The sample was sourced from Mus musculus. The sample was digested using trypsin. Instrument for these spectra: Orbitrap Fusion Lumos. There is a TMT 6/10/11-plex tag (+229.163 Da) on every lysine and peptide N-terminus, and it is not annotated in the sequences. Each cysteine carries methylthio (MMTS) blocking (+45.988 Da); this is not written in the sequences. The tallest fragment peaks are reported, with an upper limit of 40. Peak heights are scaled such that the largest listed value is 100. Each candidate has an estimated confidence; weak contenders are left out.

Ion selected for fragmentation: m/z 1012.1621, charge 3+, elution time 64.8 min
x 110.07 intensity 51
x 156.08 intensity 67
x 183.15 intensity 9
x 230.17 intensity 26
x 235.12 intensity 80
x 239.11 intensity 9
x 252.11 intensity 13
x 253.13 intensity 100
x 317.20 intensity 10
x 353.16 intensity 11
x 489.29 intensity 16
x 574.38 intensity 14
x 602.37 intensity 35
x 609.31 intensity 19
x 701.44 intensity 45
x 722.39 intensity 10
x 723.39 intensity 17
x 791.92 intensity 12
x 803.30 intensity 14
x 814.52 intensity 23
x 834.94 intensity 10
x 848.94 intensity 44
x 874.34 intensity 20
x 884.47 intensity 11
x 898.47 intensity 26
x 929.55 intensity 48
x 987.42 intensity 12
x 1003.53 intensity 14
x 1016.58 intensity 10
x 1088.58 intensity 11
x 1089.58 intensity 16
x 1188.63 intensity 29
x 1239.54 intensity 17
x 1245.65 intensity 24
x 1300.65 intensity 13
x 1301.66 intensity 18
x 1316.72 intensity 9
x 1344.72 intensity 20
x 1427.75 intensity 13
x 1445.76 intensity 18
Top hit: TTGIVLDSGDGVTHNVPIY[Phospho]EGYALPH - possible; or TTGIVLDSGDGVTHNVPIYEGY[Phospho]ALPH - possible
The peaks do not settle the modification site.
Peak annotations for the leading candidate: 110.07 imm(H), 156.08 y1, 230.17 intact tag, 235.12 y2-H2O, 239.11 int. TH, 252.11 int. HN, 253.13 y2, 353.16 int. THN, 489.29 b3, 574.38 a4, 602.37 b4, 701.44 b5, 791.92 b14(2+), 803.30 int. PIY[Phospho]EGY, 814.52 b6, 848.94 b15(2+), 898.47 b16(2+), 929.55 b7, 1016.58 b8, 1188.63 b10, 1239.54 y10, 1245.65 b11, 1316.72 a12, 1344.72 b12, 1427.75 b13-H2O, 1445.76 b13